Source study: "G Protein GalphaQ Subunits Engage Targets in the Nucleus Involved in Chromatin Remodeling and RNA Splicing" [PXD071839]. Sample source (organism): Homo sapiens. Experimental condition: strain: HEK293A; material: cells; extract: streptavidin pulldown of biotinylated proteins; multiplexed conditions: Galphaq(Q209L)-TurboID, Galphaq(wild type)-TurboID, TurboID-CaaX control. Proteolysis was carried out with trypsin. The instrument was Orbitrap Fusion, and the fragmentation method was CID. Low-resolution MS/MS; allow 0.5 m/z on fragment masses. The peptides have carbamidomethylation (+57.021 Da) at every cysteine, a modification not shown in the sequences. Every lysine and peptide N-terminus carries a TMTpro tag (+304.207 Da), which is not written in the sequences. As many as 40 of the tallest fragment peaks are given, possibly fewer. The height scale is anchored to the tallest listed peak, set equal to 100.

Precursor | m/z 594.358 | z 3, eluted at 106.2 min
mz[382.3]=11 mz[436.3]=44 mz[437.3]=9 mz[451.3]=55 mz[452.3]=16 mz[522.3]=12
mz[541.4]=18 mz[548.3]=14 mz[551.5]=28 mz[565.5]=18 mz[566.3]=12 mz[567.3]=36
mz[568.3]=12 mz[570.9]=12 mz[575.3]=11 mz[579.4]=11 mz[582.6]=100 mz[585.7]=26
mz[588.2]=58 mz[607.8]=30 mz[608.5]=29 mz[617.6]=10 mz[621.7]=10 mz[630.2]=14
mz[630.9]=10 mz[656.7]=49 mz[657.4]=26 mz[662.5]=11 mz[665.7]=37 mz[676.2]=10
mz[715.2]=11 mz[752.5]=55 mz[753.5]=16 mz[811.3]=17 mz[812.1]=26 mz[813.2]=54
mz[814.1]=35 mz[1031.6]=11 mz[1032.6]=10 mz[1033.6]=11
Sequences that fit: {"M(ox)LDLLVPMPK": "tentative", "MLDLLVPM(ox)PK": "speculative"}
Neutral mass: 1780.052 Da
Explained peaks, taking the likeliest candidate:
451.3: y1
548.3: y2
551.5: y7^2
665.7: y9^2
565.5: b2
617.6: b8^2
662.5: y3-NH3 or b3-H2O